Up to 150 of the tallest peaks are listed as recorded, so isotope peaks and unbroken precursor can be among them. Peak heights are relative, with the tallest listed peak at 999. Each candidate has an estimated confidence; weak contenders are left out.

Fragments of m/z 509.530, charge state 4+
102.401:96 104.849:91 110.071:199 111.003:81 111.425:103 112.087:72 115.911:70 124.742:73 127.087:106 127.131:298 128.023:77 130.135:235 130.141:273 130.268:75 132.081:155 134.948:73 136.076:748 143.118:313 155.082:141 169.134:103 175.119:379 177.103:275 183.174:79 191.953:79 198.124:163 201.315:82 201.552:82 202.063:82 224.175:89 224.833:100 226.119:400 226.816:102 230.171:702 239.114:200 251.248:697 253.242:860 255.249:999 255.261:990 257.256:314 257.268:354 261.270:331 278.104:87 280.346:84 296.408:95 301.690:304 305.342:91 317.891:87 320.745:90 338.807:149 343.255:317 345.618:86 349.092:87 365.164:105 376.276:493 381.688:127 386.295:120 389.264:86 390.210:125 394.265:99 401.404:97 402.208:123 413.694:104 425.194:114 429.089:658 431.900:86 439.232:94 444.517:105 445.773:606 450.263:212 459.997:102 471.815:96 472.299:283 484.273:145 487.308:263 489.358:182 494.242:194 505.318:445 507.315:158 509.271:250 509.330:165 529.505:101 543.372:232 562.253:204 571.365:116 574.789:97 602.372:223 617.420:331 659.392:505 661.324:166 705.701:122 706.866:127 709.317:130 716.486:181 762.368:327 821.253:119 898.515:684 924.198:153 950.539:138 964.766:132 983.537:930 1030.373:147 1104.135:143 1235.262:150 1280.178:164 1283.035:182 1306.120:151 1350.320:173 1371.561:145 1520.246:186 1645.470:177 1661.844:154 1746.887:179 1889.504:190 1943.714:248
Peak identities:
y1 +K[TMT6plex] 376.276
y2 +E 505.318
y3 +P 602.372
y3++ 301.690
y4 +G 659.392
b2 +TH 239.114
b3 +W 425.194
b4 +H 562.253
b5 +V 661.324
b6 +T 762.368
b6++ 381.688
b8++ +PQ 494.242
y2-H2O 487.308
immonium H 110.071
immonium Y 136.076
tag ion 230.171
tag reporter 127.131
tag reporter 130.135
tag reporter 130.141
Best candidate: THWHVTPQYLIGPEK[TMT6plex]
P(correct): 0.99
Modifications: a TMT 6/10/11-plex tag on K15 | Formula: C93[13C]4H144N23[15N]O24 | Calculated mass: 2034.0890 Da | Measured neutral mass: 2034.091 Da | Stretches of unproven order: T1-H2, P7-Q8, Y9-I11

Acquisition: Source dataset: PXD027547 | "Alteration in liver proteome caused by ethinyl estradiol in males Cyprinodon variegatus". Organism(s): Cyprinodon variegatus. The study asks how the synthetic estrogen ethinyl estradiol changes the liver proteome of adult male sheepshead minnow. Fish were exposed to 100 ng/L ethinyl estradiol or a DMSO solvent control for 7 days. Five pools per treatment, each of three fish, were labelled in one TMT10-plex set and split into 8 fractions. Sample details: run type: fraction series; material: liver; sex: male; TMT mix: 5 ethinyl estradiol 100 ng/L pools and 5 solvent control (DMSO) pools; time: 7 days exposure. The digestion used trypsin. Acquired on LTQ Orbitrap Elite.